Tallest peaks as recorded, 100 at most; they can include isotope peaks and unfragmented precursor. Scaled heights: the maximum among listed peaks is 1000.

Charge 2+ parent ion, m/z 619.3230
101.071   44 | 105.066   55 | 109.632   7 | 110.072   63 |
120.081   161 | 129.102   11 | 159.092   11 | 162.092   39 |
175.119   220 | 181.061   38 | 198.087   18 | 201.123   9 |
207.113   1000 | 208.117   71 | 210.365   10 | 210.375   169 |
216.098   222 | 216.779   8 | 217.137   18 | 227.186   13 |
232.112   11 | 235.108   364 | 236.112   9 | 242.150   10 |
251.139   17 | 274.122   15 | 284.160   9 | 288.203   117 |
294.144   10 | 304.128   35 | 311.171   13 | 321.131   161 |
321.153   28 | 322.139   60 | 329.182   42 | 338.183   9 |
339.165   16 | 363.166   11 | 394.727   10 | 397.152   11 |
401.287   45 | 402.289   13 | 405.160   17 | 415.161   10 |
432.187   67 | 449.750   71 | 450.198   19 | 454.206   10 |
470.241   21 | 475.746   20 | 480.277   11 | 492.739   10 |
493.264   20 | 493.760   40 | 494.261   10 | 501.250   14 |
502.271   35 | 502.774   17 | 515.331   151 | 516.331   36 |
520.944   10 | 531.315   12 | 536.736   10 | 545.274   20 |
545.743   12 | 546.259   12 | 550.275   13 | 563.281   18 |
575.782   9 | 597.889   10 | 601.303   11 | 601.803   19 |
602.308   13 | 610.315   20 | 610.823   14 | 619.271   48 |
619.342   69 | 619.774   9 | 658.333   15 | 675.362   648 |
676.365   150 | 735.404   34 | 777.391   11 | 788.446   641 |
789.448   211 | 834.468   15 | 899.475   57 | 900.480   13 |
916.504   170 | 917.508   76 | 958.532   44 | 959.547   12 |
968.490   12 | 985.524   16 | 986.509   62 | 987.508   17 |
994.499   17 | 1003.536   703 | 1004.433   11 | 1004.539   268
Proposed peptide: SFSQLC[Carbamidomethyl]NLIR 0.99
Mods: carbamidomethylation on C6; Monoisotopic mass: 1236.6285 Da; Precursor error: +2.4 ppm; Matched intensity: 82%; Backbone bonds with an ion: 8 of 9; Stretches of unproven order: S1-F2
Ions assigned:
imm(Q): 101.07
imm(F): 120.08
y1: 175.12
int. SQ-H2O: 198.09
a2: 207.11
a2 isotope: 208.12
int. SQ: 216.10
b2: 235.11
b2 isotope: 236.11
int. QL: 242.15
int. LC[Carbamidomethyl]: 274.12
y2: 288.20
a3: 294.14
b3-H2O: 304.13
int. SQL-H2O: 311.17
b3: 322.14
int. SQL: 329.18
y5 2+: 338.18
int. FSQ: 363.17
y6 2+: 394.73
y3: 401.29
y3 isotope: 402.29
b4-H2O: 432.19
b4: 450.20
y8-H2O 2+: 493.26
y8-NH3 2+: 493.76
y8-NH3 2+ isotope: 494.26
int. LC[Carbamidomethyl]NL: 501.25
y8 2+: 502.27
y8 2+ isotope: 502.77
y4: 515.33
y4 isotope: 516.33
b5-H2O: 545.27
b5-NH3: 546.26
b5: 563.28
precursor-H2O 2+: 610.32
y5-NH3: 658.33
y5: 675.36
y5 isotope: 676.37
y6: 788.45
y6 isotope: 789.45
y7-NH3: 899.48
y7-NH3 isotope: 900.48
y7: 916.50
y7 isotope: 917.51
y8-H2O: 985.52
y8-NH3: 986.51
y8-NH3 isotope: 987.51
y8: 1003.54
y8 isotope: 1004.54

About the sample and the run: The biological source of the sample is Homo sapiens. Sample conditions: strain: U2OS; material: cells; method: Q Exactive HF; fraction: F6. Protein cleavage by trypsin. MS/MS fragmentation: HCD.